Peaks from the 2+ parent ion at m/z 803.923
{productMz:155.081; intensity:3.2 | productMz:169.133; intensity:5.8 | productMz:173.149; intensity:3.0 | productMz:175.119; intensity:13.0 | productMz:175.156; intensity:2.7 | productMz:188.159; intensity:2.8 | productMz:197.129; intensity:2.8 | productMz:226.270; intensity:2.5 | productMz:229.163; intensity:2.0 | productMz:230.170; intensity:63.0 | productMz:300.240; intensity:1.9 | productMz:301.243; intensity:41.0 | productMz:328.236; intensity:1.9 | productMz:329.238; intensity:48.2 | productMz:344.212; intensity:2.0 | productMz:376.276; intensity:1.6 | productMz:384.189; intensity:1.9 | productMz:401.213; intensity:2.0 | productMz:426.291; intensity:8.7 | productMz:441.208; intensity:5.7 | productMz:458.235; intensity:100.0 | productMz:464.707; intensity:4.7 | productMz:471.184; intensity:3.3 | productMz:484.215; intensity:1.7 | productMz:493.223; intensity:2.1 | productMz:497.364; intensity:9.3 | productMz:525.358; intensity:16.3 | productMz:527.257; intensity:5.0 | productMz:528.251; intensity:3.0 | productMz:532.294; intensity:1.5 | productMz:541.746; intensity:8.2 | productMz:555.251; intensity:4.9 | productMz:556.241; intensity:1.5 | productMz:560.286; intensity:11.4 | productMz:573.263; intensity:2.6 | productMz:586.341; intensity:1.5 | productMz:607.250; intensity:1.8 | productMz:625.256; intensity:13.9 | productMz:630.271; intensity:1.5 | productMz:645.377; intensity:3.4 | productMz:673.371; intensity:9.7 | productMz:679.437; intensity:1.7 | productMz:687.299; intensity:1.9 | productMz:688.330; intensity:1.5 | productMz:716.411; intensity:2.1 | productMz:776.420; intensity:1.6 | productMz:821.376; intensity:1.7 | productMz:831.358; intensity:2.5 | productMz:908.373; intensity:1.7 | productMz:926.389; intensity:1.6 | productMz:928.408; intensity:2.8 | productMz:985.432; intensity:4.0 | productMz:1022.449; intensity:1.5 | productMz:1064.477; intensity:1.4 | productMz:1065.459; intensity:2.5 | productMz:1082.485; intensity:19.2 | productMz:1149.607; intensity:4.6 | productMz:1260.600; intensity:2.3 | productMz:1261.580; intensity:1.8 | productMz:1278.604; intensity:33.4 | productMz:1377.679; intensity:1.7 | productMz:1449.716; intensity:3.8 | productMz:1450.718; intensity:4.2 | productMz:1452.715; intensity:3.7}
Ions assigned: 458.24 y(4); 230.17 intact tag; 329.24 b(1); 301.24 a(1); 1278.60 y(14); 1082.49 y(12); 525.36 b(3); 175.12 y(1); 497.36 a(3); 426.29 b(2); 541.75 y(12)^2; 169.13 PV-CO internal; 441.21 y(4)-NH3; 555.25 y(5)-H2O; 464.71 y(10)^2; 1149.61 b(11); 985.43 y(11); 471.18 PGSGGN[+0.9840] internal; 155.08 PG internal; 197.13 PV internal; 928.41 y(10); 573.26 y(5); 831.36 y(9); 1065.46 y(12)-NH3; 1260.60 y(14)-H2O; 493.22 y(11)^2; 401.21 y(3); 687.30 y(7); 384.19 y(3)-NH3; 1261.58 y(14)-NH3; 679.44 b(5); 484.22 y(11)-H2O^2; 1064.48 y(12)-H2O
Plausible peptides:
1. [+229.1629]-VPVPGPGSGGN[+0.9840]GPER [very strong]
Formula: C66[13C]4H112N19[15N]O23; Bond coverage: 11 of 14; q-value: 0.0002; Protein: Protein FAM83H (FAM83H, Q6ZRV2); Position in protein: 640-654; Organism: Homo sapiens; Order not shown by the fragments: G7-S8, P13-E14

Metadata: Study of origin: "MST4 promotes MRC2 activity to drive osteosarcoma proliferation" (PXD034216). The biological source of the sample is Homo sapiens. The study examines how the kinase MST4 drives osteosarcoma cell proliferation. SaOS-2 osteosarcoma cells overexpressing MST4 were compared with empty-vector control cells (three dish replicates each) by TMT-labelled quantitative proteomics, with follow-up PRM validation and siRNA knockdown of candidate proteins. The sample: strain: SaOS-2; material: osteosarcoma cells; tmt mix: MST4 overexpression and empty vector control, three replicates each. Protein cleavage by trypsin. Which instrument and fragmentation? Orbitrap Fusion and HCD.